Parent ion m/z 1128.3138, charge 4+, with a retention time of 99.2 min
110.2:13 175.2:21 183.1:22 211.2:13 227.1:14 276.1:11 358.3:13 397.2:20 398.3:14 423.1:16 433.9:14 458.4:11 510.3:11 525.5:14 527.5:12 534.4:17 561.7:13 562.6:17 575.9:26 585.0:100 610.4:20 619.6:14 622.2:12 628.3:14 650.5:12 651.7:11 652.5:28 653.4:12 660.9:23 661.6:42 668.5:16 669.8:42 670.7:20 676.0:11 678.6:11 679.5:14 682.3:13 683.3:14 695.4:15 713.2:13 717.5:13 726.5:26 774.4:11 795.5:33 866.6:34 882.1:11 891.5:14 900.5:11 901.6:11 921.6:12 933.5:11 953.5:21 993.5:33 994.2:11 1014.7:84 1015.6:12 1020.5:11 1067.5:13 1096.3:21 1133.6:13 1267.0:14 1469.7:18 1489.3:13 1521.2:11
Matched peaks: 175.2 [y1+], 527.5 [y8++], 1267.0 [y21++], 1521.2 [y26++], 1014.7 [y26+++], 682.3 [b6+], 795.5 [b7+], 866.6 [b8+], 433.9 [b8++], 953.5 [b9+], 1067.5 [b10+], 534.4 [b10++], 585.0 [b11++], 628.3 [b12++], 1469.7 [b14+], 933.5 [b18++], 669.8 [b13-H2O++]
Best hit: VRPETVLASNTSTIPIGELASALERPENFC(cam)GM(ox)HFFNPVHR (confidence 90%)
Modifications: carbamidomethylation on C30 and oxidation on M32
Molecular formula: C198H309N57O60S2
Theoretical neutral mass: 4509.2322 Da
Share of listed intensity explained: 39%
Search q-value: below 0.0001

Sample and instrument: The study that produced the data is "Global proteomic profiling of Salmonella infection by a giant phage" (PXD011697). Experimental condition: organism: Salmonella enterica serovar Typhimurium; material: cells; medium: M9CA medium with glucose. Digestion protease: trypsin. The peptides were measured on Orbitrap Fusion Lumos. Expect fragment mass errors of up to 0.5 m/z.